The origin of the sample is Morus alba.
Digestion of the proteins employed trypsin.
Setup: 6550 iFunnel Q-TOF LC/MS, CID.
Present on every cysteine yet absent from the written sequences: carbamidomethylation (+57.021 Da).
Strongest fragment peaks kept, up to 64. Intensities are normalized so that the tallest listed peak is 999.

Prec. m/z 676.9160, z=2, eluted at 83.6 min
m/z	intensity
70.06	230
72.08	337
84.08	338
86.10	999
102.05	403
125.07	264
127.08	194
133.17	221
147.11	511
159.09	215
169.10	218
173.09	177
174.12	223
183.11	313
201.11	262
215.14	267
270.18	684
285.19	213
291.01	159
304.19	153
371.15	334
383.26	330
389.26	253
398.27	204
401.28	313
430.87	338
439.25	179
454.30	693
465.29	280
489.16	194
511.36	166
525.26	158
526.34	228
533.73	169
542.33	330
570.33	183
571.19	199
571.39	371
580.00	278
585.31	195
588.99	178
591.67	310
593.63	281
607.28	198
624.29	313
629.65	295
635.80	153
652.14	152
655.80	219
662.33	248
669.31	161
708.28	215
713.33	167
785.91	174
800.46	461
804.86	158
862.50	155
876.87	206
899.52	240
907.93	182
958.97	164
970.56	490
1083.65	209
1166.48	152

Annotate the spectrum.
401.28 y3 +ILR, 571.39 y5 +GI, 800.46 y7 +ND, 899.52 y8 +V, 970.56 y9 +A, 1083.65 y10 +I, 542.33 y10 2+, 270.18 b3 +VGL, 383.26 b4 +I, 454.30 b5 +A, 72.08 V immonium, 86.10 L/I immonium

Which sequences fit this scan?
VGLIAVNDGIILR (99%)

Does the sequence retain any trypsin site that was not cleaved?
No.